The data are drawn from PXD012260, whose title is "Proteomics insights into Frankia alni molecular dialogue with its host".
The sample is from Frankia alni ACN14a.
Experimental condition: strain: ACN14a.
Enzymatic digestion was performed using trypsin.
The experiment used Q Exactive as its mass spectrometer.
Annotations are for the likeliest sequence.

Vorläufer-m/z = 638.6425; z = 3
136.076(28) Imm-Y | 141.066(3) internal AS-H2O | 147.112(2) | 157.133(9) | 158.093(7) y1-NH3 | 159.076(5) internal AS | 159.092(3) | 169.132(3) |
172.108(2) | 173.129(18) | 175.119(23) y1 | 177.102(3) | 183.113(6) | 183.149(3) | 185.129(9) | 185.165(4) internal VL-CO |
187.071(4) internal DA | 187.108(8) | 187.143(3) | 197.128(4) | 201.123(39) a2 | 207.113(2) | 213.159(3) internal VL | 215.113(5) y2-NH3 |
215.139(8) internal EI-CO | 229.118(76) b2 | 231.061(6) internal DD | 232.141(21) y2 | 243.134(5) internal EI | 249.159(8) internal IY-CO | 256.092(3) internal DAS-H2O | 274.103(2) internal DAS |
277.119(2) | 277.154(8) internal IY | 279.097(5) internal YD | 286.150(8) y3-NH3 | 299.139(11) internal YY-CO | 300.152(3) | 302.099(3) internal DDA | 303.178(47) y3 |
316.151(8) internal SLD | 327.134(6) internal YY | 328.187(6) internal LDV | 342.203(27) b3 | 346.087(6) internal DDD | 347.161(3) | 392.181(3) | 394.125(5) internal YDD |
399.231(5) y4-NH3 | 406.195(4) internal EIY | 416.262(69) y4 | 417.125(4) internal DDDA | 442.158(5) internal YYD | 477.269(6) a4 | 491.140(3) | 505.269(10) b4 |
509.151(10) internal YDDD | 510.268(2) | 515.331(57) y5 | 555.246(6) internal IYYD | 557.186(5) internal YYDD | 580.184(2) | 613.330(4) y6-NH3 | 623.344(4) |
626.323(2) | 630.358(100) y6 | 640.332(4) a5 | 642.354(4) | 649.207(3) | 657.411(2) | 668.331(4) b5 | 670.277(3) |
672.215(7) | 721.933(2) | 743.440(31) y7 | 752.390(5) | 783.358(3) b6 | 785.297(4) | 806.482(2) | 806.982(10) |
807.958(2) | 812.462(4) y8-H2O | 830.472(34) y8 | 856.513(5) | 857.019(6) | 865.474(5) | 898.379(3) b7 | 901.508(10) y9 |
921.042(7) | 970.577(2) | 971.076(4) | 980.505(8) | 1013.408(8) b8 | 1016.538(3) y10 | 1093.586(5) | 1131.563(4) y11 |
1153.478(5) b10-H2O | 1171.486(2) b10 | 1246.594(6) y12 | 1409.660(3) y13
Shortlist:
#1 VEIYYDDDASLDVLAGR (prob. 99%)
Formula: C84H128N20O31
Mass error: +0.1 ppm
Explained intensity: 82%
Backbone bonds with an ion: 15 of 16
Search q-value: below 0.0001
Protein match: Ketol-acid reductoisomerase (NADP(+)) (ilvC, Q0RDI8)
Position in protein: 2-18
Neutral mass: 1912.906 Da
Stretches of unproven order: V1-E2
Probable second peptide in the scan: LALDLEIATYR (2+, m/z 639.36): 185.129 [b2], 510.268 [y4], 752.390 [y6], 865.474 [y7], 980.505 [y8], 1093.586 [y9]